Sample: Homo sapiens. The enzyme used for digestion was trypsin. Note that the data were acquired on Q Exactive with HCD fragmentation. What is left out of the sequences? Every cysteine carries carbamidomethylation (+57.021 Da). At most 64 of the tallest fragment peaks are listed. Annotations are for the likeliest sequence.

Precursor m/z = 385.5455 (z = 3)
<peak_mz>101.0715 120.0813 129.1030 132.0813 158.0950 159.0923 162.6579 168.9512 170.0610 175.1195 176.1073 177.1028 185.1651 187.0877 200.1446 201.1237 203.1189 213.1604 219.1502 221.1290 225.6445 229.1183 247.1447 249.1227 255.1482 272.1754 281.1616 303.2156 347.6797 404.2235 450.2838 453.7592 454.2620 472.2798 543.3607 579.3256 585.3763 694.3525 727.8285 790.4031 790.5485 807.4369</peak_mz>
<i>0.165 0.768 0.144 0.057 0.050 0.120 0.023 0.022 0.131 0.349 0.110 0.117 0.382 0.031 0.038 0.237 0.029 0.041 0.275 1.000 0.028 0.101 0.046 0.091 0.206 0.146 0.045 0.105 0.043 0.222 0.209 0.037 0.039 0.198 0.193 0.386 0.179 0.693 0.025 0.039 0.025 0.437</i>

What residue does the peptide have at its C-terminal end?
Arginine (R)

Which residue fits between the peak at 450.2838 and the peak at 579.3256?
Gap 129.0418: glutamate (E), residue mass 129.0426.

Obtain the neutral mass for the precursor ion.
A neutral mass of 1153.615 Da follows from (m/z − 1.00728) × 3.

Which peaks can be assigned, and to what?
175.1195 y1, 303.2156 y2, 450.2838 y3, 225.6445 y3 2+, 579.3256 y4, 694.3525 y5, 347.6797 y5 2+, 807.4369 y6, 404.2235 y6 2+, 453.7592 y7 2+, 249.1227 b2, 158.0950 y1-NH3, 281.1616 y4-H2O 2+, 790.4031 y6-NH3, 221.1290 a2, 185.1651 internal VL-CO, 201.1237 internal LD-CO, 213.1604 internal VL, 219.1502 internal FV-CO, 229.1183 internal LD, 247.1447 internal FV, 120.0813 F immonium, 454.2620 y7 2+ isotope

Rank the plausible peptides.
TFVLDEFKR (confident, 99%)

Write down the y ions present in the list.
y1, y2, y3, y4, y5, y6 and y7.

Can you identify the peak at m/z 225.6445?
m/z 225.6445 = y3 2+; the last 3 residues (FKR), charge 2+.

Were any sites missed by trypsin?
Missed cleavages: 1; C-terminal to K8.

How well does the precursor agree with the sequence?
Error +1.3 ppm vs. calculated m/z 385.5450.